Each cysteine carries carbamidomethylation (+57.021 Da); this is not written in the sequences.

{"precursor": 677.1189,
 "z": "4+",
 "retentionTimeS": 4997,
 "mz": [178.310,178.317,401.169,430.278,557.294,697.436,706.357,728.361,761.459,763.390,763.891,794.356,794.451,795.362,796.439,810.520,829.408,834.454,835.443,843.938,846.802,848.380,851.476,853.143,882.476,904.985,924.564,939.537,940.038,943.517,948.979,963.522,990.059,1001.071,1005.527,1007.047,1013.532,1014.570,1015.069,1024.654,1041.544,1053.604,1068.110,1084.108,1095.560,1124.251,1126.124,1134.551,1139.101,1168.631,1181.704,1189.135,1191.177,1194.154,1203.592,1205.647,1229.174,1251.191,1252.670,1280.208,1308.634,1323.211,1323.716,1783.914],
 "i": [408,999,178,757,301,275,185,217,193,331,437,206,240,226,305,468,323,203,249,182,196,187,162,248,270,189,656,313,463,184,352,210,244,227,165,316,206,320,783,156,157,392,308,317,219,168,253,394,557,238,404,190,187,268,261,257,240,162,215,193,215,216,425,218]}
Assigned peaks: 430.28: c4, 557.29: y14+++, 697.44: c7, 728.36: z6, 761.46: c14++, 763.39: z13++, 763.89: z13++ isotope, 796.44: c21+++, 810.52: c8, 829.41: z7, 835.44: y14++, 853.14: c23+++, 924.56: c9, 939.54: c17++, 940.04: c17++ isotope, 948.98: z16++, 990.06: c18++, 1005.53: z17++, 1013.53: y17++, 1041.54: y9, 1053.60: c10, 1068.11: c19++, 1139.10: z20++, 1181.70: c11, 1194.15: c21++, 1252.67: z22++, 1783.91: z15+H
Potential peptides: {"KGQVVPALNEKQLVCPVTRDHLGF": "99%"}
Modifications: only the fixed ones; Chemical formula: C120H197N35O34S; Monoisotopic mass: 2704.4483 Da; Error: -0.7 ppm; Intensity explained: 48%; From protein: Carboxypeptidase N subunit 2 (CPN2, P22792); Residues: 431-454

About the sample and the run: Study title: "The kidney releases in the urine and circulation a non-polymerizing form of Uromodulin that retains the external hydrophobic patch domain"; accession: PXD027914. The sample originates from Homo sapiens. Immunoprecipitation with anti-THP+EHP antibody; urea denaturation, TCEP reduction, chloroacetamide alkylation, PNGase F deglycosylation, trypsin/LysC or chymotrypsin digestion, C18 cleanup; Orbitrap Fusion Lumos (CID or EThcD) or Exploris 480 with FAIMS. Sample details: method: Orbitrap Fusion Lumos, chymotrypsin digest, EThcD. Cleaved with chymotrypsin. Dissociation method: EThcD.